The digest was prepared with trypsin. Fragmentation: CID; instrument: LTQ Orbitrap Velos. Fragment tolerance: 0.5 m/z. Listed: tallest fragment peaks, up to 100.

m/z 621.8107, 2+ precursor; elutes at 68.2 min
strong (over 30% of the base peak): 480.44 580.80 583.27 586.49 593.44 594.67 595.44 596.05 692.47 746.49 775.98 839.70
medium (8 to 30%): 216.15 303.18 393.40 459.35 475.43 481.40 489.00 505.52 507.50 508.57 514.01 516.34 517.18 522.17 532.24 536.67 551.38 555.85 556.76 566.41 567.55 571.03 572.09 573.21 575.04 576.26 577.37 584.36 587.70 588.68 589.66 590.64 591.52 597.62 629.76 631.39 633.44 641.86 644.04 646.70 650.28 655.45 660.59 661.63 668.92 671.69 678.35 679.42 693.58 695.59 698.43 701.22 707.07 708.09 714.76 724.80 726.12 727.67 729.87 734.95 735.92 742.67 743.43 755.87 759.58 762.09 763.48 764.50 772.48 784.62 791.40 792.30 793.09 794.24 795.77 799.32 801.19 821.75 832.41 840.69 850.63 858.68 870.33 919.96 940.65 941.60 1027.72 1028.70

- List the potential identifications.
  TNSTFVISSMR
Posterior probability: 99%

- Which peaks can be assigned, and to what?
  393.40 = y(3); 480.44 = y(4); 481.40 = y(4) 13C; 551.38 = b(5); 593.44 = y(5); 633.44 = b(6)-NH3; 692.47 = y(6); 693.58 = y(6) 13C; 763.48 = b(7); 839.70 = y(7); 840.69 = y(7) 13C; 850.63 = b(8); 940.65 = y(8); 941.60 = y(8) 13C; 1027.72 = y(9)